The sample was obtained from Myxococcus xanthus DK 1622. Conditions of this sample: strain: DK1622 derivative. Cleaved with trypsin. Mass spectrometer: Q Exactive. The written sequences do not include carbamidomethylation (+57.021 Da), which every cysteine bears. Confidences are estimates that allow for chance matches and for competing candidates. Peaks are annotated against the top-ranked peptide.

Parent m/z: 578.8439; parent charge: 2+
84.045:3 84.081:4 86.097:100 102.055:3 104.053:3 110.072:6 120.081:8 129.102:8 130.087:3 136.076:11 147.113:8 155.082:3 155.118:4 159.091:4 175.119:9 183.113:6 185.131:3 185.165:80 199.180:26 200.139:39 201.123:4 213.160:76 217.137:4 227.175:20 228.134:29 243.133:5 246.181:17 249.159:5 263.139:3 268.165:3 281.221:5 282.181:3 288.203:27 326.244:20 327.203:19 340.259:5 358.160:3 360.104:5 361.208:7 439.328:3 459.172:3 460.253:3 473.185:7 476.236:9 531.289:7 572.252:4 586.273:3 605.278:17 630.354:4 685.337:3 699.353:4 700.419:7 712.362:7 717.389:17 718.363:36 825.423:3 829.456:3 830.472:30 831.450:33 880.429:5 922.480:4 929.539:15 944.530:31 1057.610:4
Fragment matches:
147.11  y1 +K
246.18  y2 +V
361.21  y3 +D
476.24  y4 +D
605.28  y5 +E
718.36  y6 +I
831.45  y7 +L
944.53  y8 +L
1057.61  y9 +L
213.16  b2 +VL
326.24  b3 +L
439.33  b4 +L
129.10  y1-18
130.09  y1-17
185.17  a2
199.18  int LL-28
227.18  int LL
243.13  int IE
340.26  int LLL
358.16  int IED
360.10  int EDD
459.17  int EDDV
473.19  int IEDD
84.05  immonium E-18
84.08  immonium K-17
86.10  immonium L/I
102.06  immonium E
Putative IDs:
#1 VLLLIEDDVK [almost certain]
PTMs: none
Theoretical neutral mass: 1155.6751 Da
Intensity explained: 63%
Bond coverage: 9 of 9
From protein: histidine kinase (MXAN_6735, Q1CXM1)
Residues the ladder does not order: none
Probably mixed in: NLVLSVAGDLR/2 at m/z 578.84, with y1 175.12, b2 228.13, y2 288.20, b3 327.20, y4 460.25, y5 531.29, y6 630.35, y7 717.39, y8 830.47, y9 929.54